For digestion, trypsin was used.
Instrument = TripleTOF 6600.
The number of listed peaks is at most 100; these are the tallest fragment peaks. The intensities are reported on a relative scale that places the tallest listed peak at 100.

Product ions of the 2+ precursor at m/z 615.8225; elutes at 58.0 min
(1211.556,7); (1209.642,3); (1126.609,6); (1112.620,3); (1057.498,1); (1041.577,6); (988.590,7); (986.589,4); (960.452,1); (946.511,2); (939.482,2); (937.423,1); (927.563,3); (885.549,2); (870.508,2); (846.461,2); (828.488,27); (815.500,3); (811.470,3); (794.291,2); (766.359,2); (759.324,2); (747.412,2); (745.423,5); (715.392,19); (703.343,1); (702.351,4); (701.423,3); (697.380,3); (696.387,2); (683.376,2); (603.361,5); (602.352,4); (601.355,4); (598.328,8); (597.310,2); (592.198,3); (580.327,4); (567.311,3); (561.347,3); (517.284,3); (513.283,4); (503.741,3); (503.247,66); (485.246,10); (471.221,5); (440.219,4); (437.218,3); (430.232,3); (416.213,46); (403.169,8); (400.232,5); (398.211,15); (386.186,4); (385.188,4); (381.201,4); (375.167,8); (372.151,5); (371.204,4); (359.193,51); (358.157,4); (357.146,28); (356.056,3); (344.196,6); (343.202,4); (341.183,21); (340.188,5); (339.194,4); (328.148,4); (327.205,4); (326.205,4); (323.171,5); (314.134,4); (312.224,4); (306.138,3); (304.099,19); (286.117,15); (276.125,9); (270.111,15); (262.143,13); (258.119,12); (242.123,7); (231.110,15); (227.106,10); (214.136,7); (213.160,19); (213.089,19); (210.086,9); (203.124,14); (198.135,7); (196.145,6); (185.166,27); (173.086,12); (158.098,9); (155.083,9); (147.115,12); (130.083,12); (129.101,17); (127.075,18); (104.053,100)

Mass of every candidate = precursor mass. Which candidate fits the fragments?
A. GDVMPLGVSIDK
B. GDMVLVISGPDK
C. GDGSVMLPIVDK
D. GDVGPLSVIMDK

GDMVLVISGPDK, labeled B. Matched b and y ions: 4 for A, 10 for B, 2 for C and 2 for D.

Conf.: 99%
Peak labels: 104.05 = imm(M) | 147.12 = y1 | 155.08 = int GP | 185.17 = int VL-CO | 213.09 = int PD | 213.16 = int VL | 262.14 = y2 | 270.11 = int GPD | 304.10 = b3 | 341.18 = y3-H2O | 357.15 = int SGPD | 359.19 = y3 | 398.21 = y4-H2O | 403.17 = b4 | 416.21 = y4 | 485.25 = y5-H2O | 503.25 = y5 | 597.31 = b6-H2O | 598.33 = y6-H2O | 697.38 = y7-H2O | 715.39 = y7 | 811.47 = y8-NH3 | 828.49 = y8 | 927.56 = y9 | 1041.58 = y10-NH3